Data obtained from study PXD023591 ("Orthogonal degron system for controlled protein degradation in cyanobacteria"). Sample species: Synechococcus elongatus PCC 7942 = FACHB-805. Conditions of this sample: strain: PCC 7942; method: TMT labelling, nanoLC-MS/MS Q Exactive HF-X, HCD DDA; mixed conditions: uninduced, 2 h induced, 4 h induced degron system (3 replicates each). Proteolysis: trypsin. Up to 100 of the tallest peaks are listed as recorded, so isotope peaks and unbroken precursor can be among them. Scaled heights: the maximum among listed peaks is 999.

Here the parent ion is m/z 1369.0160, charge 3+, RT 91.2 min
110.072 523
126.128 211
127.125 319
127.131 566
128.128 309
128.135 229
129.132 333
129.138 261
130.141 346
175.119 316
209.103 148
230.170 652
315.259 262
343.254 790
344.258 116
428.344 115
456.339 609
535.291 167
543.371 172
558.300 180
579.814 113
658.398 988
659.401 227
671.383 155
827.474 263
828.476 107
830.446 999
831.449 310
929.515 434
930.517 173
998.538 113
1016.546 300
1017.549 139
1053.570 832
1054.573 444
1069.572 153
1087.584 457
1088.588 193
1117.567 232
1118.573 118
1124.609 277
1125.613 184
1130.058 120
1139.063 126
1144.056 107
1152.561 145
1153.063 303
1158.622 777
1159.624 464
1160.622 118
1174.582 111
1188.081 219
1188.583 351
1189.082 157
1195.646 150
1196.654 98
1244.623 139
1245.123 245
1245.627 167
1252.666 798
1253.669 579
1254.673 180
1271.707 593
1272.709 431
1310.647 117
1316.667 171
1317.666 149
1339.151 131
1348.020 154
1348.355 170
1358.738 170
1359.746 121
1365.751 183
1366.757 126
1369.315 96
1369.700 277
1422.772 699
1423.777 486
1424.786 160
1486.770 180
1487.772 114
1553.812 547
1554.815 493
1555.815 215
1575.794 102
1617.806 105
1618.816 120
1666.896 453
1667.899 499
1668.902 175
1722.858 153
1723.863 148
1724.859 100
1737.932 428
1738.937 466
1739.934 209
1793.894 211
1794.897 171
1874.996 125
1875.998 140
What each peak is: 110.072 H immonium; 126.128 reporter ion; 127.125 reporter ion; 127.131 reporter ion; 128.128 reporter ion; 128.135 reporter ion; 129.132 reporter ion; 129.138 reporter ion; 130.141 reporter ion; 175.119 y1; 209.103 int. HA; 230.170 intact tag; 315.259 a1; 343.254 b1; 344.258 b1 13C; 428.344 a2; 456.339 b2; 543.371 b3; 558.300 y6-CH4SO; 658.398 b4; 659.401 b4 13C; 671.383 y7-CH4SO; 827.474 y9-CH4SO; 828.476 y9-CH4SO 13C; 830.446 b6; 831.449 b6 13C; 929.515 b7; 930.517 b7 13C; 998.538 b8-H2O; 1016.546 b8; 1017.549 b8 13C; 1053.570 y11-CH4SO; 1054.573 y11-CH4SO 13C; 1069.572 b9-H2O; 1087.584 b9; 1088.588 b9 13C; 1117.567 y11; 1118.573 y11 13C; 1124.609 y12-CH4SO; 1125.613 y12-CH4SO 13C; 1144.056 b21-NH3^2; 1152.561 b21^2; 1153.063 b21^2 13C; 1158.622 b10; 1159.624 b10 13C; 1160.622 b10 13C2; 1188.081 b22^2; 1188.583 b22^2 13C; 1189.082 b22^2 13C2; 1195.646 y13-CH4SO; 1196.654 y13-CH4SO 13C; 1244.623 b23^2; 1245.123 b23^2 13C; 1245.627 b23^2 13C2; 1252.666 y14-CH4SO; 1253.669 y14-CH4SO 13C; 1254.673 y14-CH4SO 13C2; 1271.707 b11; 1272.709 b11 13C; 1316.667 y14; 1317.666 y14 13C; 1358.738 b12; 1359.746 b12 13C; 1365.751 y15-CH4SO; 1366.757 y15-CH4SO 13C; 1422.772 y16-CH4SO; 1423.777 y16-CH4SO 13C; 1424.786 y16-CH4SO 13C2; 1486.770 y16; 1487.772 y16 13C; 1553.812 y17-CH4SO; 1554.815 y17-CH4SO 13C; 1555.815 y17-CH4SO 13C2; 1575.794 b14; 1617.806 y17; 1618.816 y17 13C; 1666.896 y18-CH4SO; 1667.899 y18-CH4SO 13C; 1668.902 y18-CH4SO 13C2; 1722.858 b15; 1723.863 b15 13C; 1724.859 b15 13C2; 1737.932 y19-CH4SO; 1738.937 y19-CH4SO 13C; 1739.934 y19-CH4SO 13C2; 1793.894 b16; 1794.897 b16 13C; 1874.996 y20-CH4SO; 1875.998 y20-CH4SO 13C
Hits:
#1 (tmt)-LISDGDVSAAISC(cam)GFAGTNTHALMGIGAAPEGVISAAAM(ox)R (0.99)
PTMs: a TMT 6/10/11-plex tag on the N-terminus, carbamidomethylation on C13 and oxidation on M39; Monoisotopic mass: 4104.0281 Da; Precursor error: -0.5 ppm; Bond coverage: 21 of 39; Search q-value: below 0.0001; Species: Synechococcus elongatus; Measured neutral mass: 4104.026 Da; Residues whose order the peaks leave open: G5-D6, C13-G14, G17-H21, G25-I26, G27-A29, P30-M39